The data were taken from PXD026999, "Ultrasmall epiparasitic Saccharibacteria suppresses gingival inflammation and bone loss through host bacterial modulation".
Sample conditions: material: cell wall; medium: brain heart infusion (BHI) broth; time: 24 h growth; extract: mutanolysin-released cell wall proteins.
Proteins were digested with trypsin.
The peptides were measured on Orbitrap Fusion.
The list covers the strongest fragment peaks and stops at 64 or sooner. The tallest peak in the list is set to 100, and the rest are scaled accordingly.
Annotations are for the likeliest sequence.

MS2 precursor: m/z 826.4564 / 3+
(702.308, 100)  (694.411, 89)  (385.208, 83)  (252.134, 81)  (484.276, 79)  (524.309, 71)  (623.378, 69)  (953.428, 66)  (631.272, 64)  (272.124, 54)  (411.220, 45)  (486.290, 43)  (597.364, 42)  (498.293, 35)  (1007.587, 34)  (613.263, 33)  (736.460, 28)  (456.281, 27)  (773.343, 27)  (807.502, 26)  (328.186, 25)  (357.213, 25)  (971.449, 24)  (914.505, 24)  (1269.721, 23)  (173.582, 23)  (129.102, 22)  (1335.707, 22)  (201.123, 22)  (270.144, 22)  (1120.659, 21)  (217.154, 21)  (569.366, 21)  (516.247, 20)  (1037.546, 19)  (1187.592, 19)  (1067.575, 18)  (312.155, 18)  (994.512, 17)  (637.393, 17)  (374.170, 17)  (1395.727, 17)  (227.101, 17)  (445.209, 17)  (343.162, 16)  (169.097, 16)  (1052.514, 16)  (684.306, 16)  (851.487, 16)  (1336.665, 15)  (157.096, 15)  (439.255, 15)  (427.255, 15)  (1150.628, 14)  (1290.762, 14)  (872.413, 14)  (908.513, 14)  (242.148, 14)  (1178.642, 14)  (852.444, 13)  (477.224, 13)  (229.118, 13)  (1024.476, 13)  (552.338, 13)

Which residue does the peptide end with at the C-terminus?
Valine, V.

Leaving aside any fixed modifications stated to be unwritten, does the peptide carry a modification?
The answer is no.

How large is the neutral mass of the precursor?
2476.347 Da = 3 × (m/z − 1.00728).

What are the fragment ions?
217.15 -> y2; 486.29 -> y5; 1187.59 -> y12; 157.10 -> b2; 272.12 -> b3; 385.21 -> b4; 484.28 -> b5; 597.36 -> b6; 694.41 -> b7; 908.51 -> b9; 1007.59 -> b10; 1120.66 -> b11; 1290.76 -> b13; 129.10 -> a2; 357.21 -> a4; 456.28 -> a5; 569.37 -> a6; 252.13 -> internal PAT-H2O; 270.14 -> internal PAT; 312.16 -> internal PVD; 328.19 -> internal VDL; 374.17 -> internal PEF; 411.22 -> internal PVDV; 427.26 -> internal VDLV; 445.21 -> internal APEF; 516.25 -> internal PEFAA; 524.31 -> internal PVDVI; 623.38 -> internal PVDVIV; 631.27 -> internal PEFAAD

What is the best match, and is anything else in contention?
  GVDLVLPVDVIVAPEFAADAPATVV - 99%

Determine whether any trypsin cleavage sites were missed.
There are none.

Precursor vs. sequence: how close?
+0.4 ppm, based on a calculated m/z of 826.4561.

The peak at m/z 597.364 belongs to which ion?
The peak at m/z 597.364 is the ion b6, which here means the first 6 residues (GVDLVL), charge 1+.

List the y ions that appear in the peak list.
y2, y5 and y12.